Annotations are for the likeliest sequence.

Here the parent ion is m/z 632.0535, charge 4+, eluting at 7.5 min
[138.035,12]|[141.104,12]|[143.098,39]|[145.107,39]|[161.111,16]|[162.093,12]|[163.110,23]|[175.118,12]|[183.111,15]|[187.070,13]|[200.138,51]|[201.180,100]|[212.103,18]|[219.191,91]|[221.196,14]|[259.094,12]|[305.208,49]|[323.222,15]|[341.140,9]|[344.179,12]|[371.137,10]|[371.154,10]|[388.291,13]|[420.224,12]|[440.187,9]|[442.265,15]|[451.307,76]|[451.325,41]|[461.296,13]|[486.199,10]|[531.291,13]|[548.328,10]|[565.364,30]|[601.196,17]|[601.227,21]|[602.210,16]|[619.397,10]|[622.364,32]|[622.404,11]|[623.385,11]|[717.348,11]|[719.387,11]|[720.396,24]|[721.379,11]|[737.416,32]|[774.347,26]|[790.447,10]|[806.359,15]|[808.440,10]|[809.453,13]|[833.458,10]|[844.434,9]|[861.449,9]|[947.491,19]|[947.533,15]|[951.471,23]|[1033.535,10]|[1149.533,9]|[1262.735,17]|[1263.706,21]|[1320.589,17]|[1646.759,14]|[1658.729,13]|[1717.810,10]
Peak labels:
| m/z | ion |
|---|---|
| 200.138 | a_2 |
| 305.208 | tag ion |
| 371.154 | internal-PSGE |
| 451.325 | y_1 |
| 548.328 | y_2-NH3 |
| 565.364 | y_2 |
| 601.196 | internal-PSGEDD |
| 622.364 | y_3 |
| 719.387 | y_4-H2O |
| 720.396 | y_4-NH3 |
| 737.416 | y_4 |
| 774.347 | b_12²⁺ |
| 790.447 | y_5-H2O |
| 808.440 | y_5 |
| 861.449 | y_6-H2O |
| 947.491 | b_6 |
| 1149.533 | y_17²⁺ |
| 1320.589 | y_10-NH3 |
| 1646.759 | b_13 |
| 1717.810 | b_14 |
Peptide: NLGDDK(itraq8)PSGEDDVAADGNK(itraq8)
Match confidence: 0.99
Mass error: -25.9 ppm
Backbone bonds with an ion: 9 of 18

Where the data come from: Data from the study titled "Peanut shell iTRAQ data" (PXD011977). Sampled organism(s): Arachis hypogaea. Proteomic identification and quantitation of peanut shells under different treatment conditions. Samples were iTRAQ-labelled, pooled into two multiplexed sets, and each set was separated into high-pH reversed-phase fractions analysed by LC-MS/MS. The sample: run type: fraction series; material: shell; extract: high-pH reversed-phase peptide fraction; itraq channels: mixed treatment conditions. Enzyme: trypsin. Spectrometer: TripleTOF 5600.